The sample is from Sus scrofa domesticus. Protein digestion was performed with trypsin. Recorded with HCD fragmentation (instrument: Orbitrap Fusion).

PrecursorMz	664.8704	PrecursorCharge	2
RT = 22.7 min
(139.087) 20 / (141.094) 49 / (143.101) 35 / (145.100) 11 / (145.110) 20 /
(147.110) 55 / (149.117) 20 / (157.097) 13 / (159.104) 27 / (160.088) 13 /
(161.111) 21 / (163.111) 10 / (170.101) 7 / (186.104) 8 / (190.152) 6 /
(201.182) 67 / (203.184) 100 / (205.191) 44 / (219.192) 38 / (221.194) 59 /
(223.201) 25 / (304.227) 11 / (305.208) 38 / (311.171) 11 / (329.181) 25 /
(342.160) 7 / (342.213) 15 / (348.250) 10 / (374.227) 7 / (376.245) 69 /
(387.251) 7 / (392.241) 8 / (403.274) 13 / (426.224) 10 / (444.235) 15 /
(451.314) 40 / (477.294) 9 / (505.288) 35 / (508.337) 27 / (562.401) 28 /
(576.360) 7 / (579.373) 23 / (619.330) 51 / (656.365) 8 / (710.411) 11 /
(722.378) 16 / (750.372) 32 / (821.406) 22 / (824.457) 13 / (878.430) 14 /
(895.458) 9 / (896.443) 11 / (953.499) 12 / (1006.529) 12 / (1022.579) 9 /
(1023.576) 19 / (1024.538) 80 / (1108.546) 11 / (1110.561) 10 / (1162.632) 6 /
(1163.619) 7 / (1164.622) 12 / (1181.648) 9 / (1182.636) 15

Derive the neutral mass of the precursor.
The neutral mass is 1327.726 Da, from (m/z − 1.00728) × 2.

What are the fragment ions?
451.314 y1, 508.337 y2, 579.373 y3, 710.411 y4, 824.457 y5, 953.499 y6, 376.245 b1, 505.288 b2, 619.330 b3, 750.372 b4, 821.406 b5, 878.430 b6, 348.250 a1, 477.294 a2, 722.378 a4, 656.365 precursor-NH3++

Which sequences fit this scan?
1) (itraq8)-AENMAGK(itraq8) [99%]